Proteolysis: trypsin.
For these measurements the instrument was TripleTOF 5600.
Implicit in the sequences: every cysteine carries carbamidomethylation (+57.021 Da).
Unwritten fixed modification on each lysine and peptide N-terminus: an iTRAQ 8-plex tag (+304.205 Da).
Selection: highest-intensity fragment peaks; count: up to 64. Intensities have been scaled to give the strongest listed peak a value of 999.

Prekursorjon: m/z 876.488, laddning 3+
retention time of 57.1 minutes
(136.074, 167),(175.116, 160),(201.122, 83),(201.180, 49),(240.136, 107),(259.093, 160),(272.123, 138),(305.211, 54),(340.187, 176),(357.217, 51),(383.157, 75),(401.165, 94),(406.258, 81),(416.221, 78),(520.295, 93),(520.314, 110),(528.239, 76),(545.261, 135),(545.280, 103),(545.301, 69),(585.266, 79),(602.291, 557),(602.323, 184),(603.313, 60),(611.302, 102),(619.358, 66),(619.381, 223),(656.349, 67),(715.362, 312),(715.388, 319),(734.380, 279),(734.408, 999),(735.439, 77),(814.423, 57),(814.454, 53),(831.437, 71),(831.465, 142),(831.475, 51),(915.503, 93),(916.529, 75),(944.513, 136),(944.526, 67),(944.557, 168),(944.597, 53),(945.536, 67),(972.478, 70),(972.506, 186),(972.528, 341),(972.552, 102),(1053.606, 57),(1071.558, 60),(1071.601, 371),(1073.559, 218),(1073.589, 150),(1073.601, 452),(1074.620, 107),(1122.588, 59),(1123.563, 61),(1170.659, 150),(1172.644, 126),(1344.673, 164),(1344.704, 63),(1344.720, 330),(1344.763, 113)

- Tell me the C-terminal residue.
  R (arginine).

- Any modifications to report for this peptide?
  No reportable modification.

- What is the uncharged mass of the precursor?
  Evaluating 3 × (m/z − 1.00728) gives 2626.442 Da.

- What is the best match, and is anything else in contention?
  #1 TNVDPIEVGDIVVGTVLGPGSER	very high

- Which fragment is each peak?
  175.116,y(1)
272.123,internal-VGD
305.211,whole tag
340.187,internal-PIE
357.217,internal-VVGT
401.165,internal-EVGD
406.258,b(1)
520.295,b(2)
528.239,y(5)-NH3
545.261,y(5)
585.266,y(6)-NH3
602.291,y(6)
611.302,internal-PIEVGD
619.381,b(3)
715.362,y(7)
734.408,b(4)
814.423,b(5)-NH3
814.454,y(8)
831.465,b(5)
915.503,y(9)
944.526,b(6)
945.536,b(6) M+1
972.506,y(10)
1073.589,b(7)
1170.659,y(12)
1172.644,b(8)
1344.704,b(10)

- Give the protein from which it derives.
  acetyl-CoA C-acyltransferase (Ahy_A02g007440, A0A445EC89), residues 95 to 117; it is shared, with other genes numbering 1.

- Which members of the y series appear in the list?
  y1, y5, y6, y7, y8, y9, y10 and y12.